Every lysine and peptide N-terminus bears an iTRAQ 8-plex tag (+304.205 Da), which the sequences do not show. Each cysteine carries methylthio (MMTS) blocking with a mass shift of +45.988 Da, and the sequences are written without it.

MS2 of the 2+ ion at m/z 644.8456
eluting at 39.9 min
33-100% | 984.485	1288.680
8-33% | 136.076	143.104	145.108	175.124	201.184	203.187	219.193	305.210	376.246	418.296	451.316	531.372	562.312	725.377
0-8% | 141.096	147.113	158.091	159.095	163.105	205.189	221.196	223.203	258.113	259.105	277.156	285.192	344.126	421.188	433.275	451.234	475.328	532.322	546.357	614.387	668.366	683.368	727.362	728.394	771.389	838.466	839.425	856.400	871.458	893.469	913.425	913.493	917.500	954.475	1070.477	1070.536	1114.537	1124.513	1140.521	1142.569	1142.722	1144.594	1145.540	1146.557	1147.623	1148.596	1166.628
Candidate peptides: {"AGEYIFER": 0.90}
Modified residues: only the fixed ones
Formula: C52[13C]7H89N14[15N]O17
Monoisotopic mass: 1287.6766 Da
Precursor error: +0.0 ppm
From protein: Methylmalonate-semialdehyde/malonate-semialdehyde dehydrogenase [acylating], mitochondrial (ALDH6A1, Q02252)
Peak labels:
precursor: 1288.680
b3: 562.312
b1: 376.246
b4: 725.377
intact tag: 305.210
immonium Y: 136.076
y7: 913.425
y3: 451.234
b5: 838.466
y1-NH3: 158.091
b2: 433.275

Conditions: The analysed material came from Homo sapiens. Digestion protease: trypsin. Acquisition was done on TripleTOF 5600.